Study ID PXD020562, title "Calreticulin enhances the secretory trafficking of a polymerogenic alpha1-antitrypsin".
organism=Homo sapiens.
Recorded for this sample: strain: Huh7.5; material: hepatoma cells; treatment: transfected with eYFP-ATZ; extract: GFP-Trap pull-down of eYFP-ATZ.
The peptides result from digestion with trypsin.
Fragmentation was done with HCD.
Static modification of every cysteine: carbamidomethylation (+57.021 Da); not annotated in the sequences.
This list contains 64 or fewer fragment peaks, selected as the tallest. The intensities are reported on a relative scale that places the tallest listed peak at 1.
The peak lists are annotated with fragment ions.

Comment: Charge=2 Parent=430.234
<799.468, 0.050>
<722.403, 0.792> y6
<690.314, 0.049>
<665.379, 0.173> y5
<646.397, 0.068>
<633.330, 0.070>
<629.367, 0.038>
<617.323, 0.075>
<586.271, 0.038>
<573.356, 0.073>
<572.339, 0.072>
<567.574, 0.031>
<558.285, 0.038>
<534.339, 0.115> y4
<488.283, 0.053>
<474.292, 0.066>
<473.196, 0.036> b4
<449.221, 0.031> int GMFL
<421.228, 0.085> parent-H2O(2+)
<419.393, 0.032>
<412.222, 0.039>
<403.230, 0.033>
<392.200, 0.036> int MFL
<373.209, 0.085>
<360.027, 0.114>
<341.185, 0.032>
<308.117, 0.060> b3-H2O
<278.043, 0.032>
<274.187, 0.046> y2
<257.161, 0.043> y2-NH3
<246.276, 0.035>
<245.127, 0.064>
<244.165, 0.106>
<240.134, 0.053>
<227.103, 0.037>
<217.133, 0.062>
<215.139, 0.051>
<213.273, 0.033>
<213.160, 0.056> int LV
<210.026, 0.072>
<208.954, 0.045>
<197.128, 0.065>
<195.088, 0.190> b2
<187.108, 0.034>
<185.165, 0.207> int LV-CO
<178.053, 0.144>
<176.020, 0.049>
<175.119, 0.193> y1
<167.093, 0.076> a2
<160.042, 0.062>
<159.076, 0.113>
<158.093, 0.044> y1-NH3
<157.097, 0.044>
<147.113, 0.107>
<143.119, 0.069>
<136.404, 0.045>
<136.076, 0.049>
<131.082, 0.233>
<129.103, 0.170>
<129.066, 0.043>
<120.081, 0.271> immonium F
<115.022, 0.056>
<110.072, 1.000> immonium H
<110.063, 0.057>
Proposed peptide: HGMFLVR (99%)
Modified residues: none
Molecular formula: C39H62N12O8S
Explained intensity: 54%
Bond coverage: 6 of 6
Protein: Crk-like protein (CRKL, P46109)
Measured neutral mass: 858.453 Da
Residues whose order the peaks leave open: none